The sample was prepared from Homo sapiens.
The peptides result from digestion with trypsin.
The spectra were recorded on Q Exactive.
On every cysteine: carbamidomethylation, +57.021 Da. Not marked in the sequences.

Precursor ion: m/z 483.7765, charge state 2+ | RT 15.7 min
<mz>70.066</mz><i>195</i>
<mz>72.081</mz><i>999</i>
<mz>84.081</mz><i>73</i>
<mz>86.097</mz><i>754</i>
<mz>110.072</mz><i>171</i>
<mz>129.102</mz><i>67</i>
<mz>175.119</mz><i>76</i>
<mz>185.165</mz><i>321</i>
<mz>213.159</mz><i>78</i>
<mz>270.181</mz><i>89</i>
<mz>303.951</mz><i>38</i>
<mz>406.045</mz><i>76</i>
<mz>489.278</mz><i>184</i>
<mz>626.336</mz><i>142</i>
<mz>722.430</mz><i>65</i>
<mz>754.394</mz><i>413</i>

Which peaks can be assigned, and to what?
immonium V 72.081
immonium L/I 86.097
immonium H 110.072
y(1) 175.119
a(2) 185.165
b(2) 213.159
b(3) 270.181
y(4) 489.278
y(5) 626.336
y(7) 754.394

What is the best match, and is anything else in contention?
VLGAHNLSR
P(correct): 99%